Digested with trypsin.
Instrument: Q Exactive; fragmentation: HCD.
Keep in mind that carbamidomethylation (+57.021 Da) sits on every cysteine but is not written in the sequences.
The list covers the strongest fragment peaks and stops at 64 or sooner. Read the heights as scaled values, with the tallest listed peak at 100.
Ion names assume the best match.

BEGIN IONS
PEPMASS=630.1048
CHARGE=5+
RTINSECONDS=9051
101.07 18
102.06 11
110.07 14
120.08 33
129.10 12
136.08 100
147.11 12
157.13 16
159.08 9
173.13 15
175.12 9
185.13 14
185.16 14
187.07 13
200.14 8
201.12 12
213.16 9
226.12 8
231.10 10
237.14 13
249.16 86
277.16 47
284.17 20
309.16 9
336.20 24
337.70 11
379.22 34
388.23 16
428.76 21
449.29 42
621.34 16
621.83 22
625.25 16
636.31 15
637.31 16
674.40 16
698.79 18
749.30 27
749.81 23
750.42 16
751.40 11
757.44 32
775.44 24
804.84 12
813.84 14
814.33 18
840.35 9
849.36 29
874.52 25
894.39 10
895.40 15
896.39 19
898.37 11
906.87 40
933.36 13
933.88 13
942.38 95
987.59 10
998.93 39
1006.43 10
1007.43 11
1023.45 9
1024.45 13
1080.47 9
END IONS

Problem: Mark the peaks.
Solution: 147.11 y1 +K; 284.17 y2 +H; 625.25 y10++; 698.79 y11++ +F; 813.84 y13++ +ET; 849.36 y14++ +A; 906.87 y15++ +D; 942.38 y16++ +A; 998.93 y17++ +I; 1080.47 y18++ +Y; 237.14 b2 +VH; 336.20 b3 +V; 449.29 b4 +L; 674.40 b6 +PQ; 337.70 b6++; 775.44 b7 +T; 388.23 b7++; 874.52 b8 +V; 987.59 b9 +L; 129.10 y1-H2O; 804.84 y13-H2O++; 840.35 y14-H2O++; 898.37 y15-NH3++; 933.88 y16-NH3++; 757.44 b7-H2O; 379.22 b7-H2O++; 428.76 b8-H2O++; 157.13 internal IA-CO; 159.08 internal AD-CO; 173.13 internal TV-CO; 185.13 internal IA; 185.16 internal VL-CO; 187.07 internal AD; 201.12 internal TV; 213.16 internal VL; 226.12 internal PQ; 231.10 internal ET; 249.16 internal LY-CO; 277.16 internal LY; 101.07 imm Q; 102.06 imm E; 110.07 imm H; 120.08 imm F; 136.08 imm Y; 814.33 y13++ isotope

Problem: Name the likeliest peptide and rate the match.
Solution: VHVLPQTVLYIADAETFSGHEECHEHK (0.99)

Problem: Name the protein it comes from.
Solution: F-box protein 22 (FBXO22, A0A8V0ZW09, Gallus gallus), residues 190 to 216; it is shared, with other genes numbering 1.

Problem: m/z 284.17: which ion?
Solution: The ion y2 gives the peak at m/z 284.17; it corresponds to the last 2 residues (HK), charge 1+.

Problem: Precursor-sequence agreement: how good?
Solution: The m/z calculates to 630.1058, so the error is -1.6 ppm.

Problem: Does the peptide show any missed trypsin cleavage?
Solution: None were missed.